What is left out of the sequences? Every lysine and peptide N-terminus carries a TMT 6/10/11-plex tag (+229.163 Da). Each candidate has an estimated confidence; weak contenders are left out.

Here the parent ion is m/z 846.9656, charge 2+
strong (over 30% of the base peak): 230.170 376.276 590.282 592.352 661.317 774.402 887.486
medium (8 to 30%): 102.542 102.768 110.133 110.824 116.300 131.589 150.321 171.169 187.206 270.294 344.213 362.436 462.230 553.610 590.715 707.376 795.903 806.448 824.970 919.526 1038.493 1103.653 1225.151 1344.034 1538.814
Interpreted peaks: 376.28 y1 | 592.35 y3 | 707.38 y4 | 806.45 y5 | 919.53 y6 | 1103.65 y8 | 344.21 b1 | 590.28 b3 | 661.32 b4 | 774.40 b5 | 887.49 b6 | 230.17 cleaved tag
Candidate: NMDAIIVDSEK
Reliability: 99%
Close rivals: none
Formula: C67[13C]8H127N15[15N]2O24S
Monoisotopic mass: 1691.9170 Da
Mass error: -0.2 ppm
Bonds covered: 8 of 10
Protein: Structural maintenance of chromosomes protein (SMC1A, A0A8C0N1N1)
Position in protein: 541-551
Protein's organism: Canis lupus
Neutral mass: 1691.917 Da

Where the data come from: In terms of species, the sample is from Canis lupus familiaris. Sample conditions: strain: MDCK-II. Proteolysis was carried out with trypsin. What were the spectra measured on? Orbitrap Fusion Lumos.